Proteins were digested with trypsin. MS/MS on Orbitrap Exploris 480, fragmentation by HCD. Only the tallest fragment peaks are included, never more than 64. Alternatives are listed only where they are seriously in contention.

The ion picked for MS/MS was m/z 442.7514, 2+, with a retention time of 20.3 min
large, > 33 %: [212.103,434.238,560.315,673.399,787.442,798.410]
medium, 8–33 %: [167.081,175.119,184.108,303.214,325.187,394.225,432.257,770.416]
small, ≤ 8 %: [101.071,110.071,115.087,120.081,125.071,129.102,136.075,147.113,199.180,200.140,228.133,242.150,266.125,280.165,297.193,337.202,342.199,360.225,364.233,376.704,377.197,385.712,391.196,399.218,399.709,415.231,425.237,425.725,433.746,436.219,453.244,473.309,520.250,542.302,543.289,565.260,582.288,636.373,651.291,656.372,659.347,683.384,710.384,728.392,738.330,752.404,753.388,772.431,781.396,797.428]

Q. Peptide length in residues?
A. Its length is 7 residues.

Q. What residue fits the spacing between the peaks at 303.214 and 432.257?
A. With a residue mass of 129.043, glutamate (E) matches the gap of 129.043.

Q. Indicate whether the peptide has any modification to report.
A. No, nothing to report.

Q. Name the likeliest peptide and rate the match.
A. {"PNLQEKR": "almost certain"}

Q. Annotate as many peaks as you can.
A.
  787.442 y(6)
  673.399 y(5)
  212.103 b(2)
  560.315 y(4)
  434.238 precursor-NH3^2+
  303.214 y(2)
  770.416 y(6)-NH3
  394.225 y(6)^2+
  175.119 y(1)
  432.257 y(3)
  325.187 b(3)
  184.108 a(2)
  582.288 b(5)
  385.712 y(6)-NH3^2+
  433.746 precursor-H2O^2+
  337.202 y(5)^2+
  543.289 y(4)-NH3
  656.372 y(5)-NH3
  200.140 internal NL-CO
  453.244 b(4)
  436.219 b(4)-NH3
  542.302 y(4)-H2O
  228.133 internal NL
  710.384 b(6)
  415.231 y(3)-NH3
  101.071 imm. Q
  297.193 a(3)
  565.260 b(5)-NH3
  242.150 internal LQ

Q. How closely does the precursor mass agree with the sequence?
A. The calculated value is m/z 442.7511, and the resulting error is +0.8 ppm.

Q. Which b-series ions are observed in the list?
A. b2, b3, b4, b5 and b6.

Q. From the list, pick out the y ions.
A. y1, y2, y3, y4, y5 and y6.